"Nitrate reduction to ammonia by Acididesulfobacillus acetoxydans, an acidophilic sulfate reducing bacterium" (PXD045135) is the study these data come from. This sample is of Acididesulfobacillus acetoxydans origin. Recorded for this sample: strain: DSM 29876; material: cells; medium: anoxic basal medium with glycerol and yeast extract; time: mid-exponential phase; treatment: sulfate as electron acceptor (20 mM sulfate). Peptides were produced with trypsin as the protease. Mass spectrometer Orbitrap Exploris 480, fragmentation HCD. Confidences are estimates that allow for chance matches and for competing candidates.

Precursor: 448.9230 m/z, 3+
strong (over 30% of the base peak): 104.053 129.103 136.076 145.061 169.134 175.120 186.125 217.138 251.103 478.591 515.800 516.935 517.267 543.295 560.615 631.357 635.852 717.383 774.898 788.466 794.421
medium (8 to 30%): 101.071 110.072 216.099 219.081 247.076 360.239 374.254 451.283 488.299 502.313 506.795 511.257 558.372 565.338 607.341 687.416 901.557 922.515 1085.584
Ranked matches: {"SGAVELTEGKVVR": "99%"}
Chemical formula: C57H101N17O20 | Precursor mass error: +4.7 ppm | Cleavages seen: 8 of 12 | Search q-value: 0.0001 | Species: Acididesulfobacillus acetoxydans | Observed mass: 1343.747 Da | Order not shown by the fragments: S1-G2, G9-V12
Interpreted peaks: b2 (145.061) | y1 (175.120) | b3 (216.099) | y8²⁺ (451.283) | y9-H2O²⁺ (506.795) | y9²⁺ (515.800) | y5 (558.372) | y10²⁺ (565.338) | y6 (687.416) | y7 (788.466) | y8 (901.557)
Likely interfering peptide: LMDYGKYKYEQAKR/4 at m/z 448.98, with y3 (374.254) | y4 (502.313) | y5 (631.357) | y6 (794.421) | y7 (922.515) | y8 (1085.584)